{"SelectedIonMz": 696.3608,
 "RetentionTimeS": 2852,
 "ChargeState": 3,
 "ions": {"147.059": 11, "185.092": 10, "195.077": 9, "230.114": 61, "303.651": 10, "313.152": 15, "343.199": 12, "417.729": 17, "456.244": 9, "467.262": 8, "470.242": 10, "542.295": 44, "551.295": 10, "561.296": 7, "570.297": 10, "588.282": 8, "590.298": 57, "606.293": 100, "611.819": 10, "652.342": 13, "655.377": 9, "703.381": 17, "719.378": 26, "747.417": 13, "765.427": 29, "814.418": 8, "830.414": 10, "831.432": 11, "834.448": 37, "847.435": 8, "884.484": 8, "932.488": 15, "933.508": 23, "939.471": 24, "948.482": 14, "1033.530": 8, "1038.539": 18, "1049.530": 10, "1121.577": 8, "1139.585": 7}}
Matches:
  TQLAHTLC(+71.04)VTTQLPTNM(+15.99)K, probability 0.99
PTMs: propionamide on C8 and oxidation on M17
Molecular formula: C88H151N25O29S2
Calculated mass: 2086.0551 Da
Cleavages seen: 11 of 17
Measured neutral mass: 2086.061 Da
Peaks accounted for: 606.293 is y5; 230.114 is b2; 542.295 is y5-CH4SO; 765.427 is b7; 719.378 is y6; 939.471 is b8; 1038.539 is b9; 313.152 is PTN internal; 948.482 is y8; 747.417 is b7-H2O; 652.342 is b6; 343.199 is b3; 831.432 is b15-H2O(2+); 1049.530 is y9; 551.295 is b5; 611.819 is b11-H2O(2+); 830.414 is y7-NH3; 470.242 is b8(2+); 570.297 is b10(2+); 303.651 is y5(2+); 655.377 is y6-CH4SO; 1121.577 is b10-H2O; 884.484 is y8-CH4SO; 847.435 is y7; 588.282 is y5-H2O; 1139.585 is b10; 561.296 is b10-H2O(2+)

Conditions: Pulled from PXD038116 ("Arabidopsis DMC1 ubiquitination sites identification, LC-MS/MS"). Recorded for this sample: organism: Arabidopsis thaliana; material: recombinant DMC1 protein purified from Escherichia coli; treatment: in vitro ubiquitination assay. The proteins were cleaved with trypsin. The experiment used Orbitrap Fusion Lumos as its mass spectrometer.